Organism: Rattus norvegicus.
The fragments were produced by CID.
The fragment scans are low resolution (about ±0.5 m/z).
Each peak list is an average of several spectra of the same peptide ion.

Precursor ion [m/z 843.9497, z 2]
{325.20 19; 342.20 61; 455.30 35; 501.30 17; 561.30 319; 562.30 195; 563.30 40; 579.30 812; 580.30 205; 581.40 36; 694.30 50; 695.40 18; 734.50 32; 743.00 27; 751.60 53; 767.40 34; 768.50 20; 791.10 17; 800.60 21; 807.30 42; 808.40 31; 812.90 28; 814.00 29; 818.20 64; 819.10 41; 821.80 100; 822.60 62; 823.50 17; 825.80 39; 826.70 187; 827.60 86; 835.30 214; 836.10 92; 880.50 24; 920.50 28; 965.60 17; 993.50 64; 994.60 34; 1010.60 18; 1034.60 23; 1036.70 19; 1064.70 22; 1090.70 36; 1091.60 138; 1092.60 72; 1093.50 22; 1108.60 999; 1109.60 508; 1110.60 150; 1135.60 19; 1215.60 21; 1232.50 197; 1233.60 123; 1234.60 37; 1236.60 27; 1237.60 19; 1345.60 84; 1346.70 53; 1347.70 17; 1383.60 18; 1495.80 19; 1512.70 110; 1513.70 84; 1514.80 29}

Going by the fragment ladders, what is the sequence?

The precursor at m/z 843.9497, charge 2+, has a neutral mass of 1685.885 Da.

Beginning at water plus a proton (19.018), read the y ions from the C-terminus:
y 579.30: +560.28 = a gap of unknown composition
y 694.30: +115.00 = D
y 807.30: +113.00 = L/I
y 920.50: +113.20 = L/I
y 1034.60: +114.10 = N
y 1232.50: +197.90 = a gap that may be P + T, or V + V (this step gives no order)
y 1345.60: +113.10 = L/I
From the last y ion to the intact peptide (MH+): 341.29 = a gap of unknown composition

b series (read from the N-terminus; start 1.007, a proton):
b 342.20: +341.19 = a gap of unknown composition
b 455.30: +113.10 = L/I
b 767.40: +312.10 = perhaps R + R
b 880.50: +113.10 = L/I
b 993.50: +113.00 = L/I
b 1108.60: +115.10 = D
b 1236.60: +128.00 = K/Q
b 1383.60: +147.00 = F
b 1512.70: +129.10 = E
Beyond the last b ion, up to the whole peptide (MH+, less water): 156.18 = R

Putting the steps together: [gap 341.19]L[gap 197.90]NLLD(K/Q)FER. This is not a full sequence. Any L could be I.

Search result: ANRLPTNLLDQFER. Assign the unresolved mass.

The gap of 341.19 is ANR, calculated 341.181.
The gap of 197.90 is PT, calculated 198.100.
Total: 1685.885 Da calculated, 1685.885 Da from the precursor.

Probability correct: 99%
Peaks accounted for: 342.20: b3 | 455.30: b4 | 561.30: y4-H2O | 579.30: y4 | 580.30: y4 iso1 | 694.30: y5 | 695.40: y5 iso1 | 751.60: y12²⁺ | 767.40: b7 | 768.50: b7 iso1 | 807.30: y6 | 880.50: b8 | 920.50: y7 | 993.50: b9 | 994.60: b9 iso1 | 1034.60: y8 | 1090.70: b10-H2O | 1091.60: b10-NH3 | 1092.60: b10-NH3 iso1 | 1108.60: b10 | 1109.60: b10 iso1 | 1215.60: y10-NH3 | 1232.50: y10 | 1233.60: y10 iso1 | 1236.60: b11 | 1237.60: b11 iso1 | 1345.60: y11 | 1346.70: y11 iso1 | 1383.60: b12 | 1512.70: b13 | 1513.70: b13 iso1